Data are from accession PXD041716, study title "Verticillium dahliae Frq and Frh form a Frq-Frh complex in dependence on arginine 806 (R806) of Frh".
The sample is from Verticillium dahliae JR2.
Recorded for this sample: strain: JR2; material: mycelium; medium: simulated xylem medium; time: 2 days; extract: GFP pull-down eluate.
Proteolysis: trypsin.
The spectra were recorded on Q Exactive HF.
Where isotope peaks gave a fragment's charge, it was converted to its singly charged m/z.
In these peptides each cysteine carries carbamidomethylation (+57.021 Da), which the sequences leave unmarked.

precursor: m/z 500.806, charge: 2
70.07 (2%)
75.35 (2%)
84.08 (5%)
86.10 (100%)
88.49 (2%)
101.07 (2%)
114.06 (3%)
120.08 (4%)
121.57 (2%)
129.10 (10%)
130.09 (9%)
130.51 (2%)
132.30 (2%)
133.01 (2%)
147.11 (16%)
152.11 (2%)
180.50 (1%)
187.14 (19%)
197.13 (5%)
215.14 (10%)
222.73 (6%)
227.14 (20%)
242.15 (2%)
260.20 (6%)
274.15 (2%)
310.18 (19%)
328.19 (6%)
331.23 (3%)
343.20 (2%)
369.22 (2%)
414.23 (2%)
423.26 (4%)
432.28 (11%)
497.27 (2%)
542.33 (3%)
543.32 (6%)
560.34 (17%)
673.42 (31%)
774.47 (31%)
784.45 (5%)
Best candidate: (+42.01)-ALTLQTAIK
Posterior probability: 0.99
Calculated mass: 999.5964 Da
Matched intensity: 91%
Backbone bonds with an ion: 8 of 8
Observed mass: 999.597 Da
Residues the ladder does not order: none
Assigned peaks: 86.10 = imm L/I; 673.42 = y6; 774.47 = y7; 227.14 = b2; 187.14 = LT-CO internal; 310.18 = b3-H2O; 560.34 = y5; 147.11 = y1; 432.28 = y4; 129.10 = y1-H2O; 215.14 = LT internal; 130.09 = y1-NH3; 328.19 = b3; 543.32 = y5-NH3; 260.20 = y2; 84.08 = imm K-NH3; 197.13 = LT-H2O internal; 423.26 = b4-H2O; 114.06 = b1; 331.23 = y3; 542.33 = y5-H2O; 414.23 = LQTA internal; 101.07 = imm Q; 242.15 = LQ internal; 343.20 = TLQ internal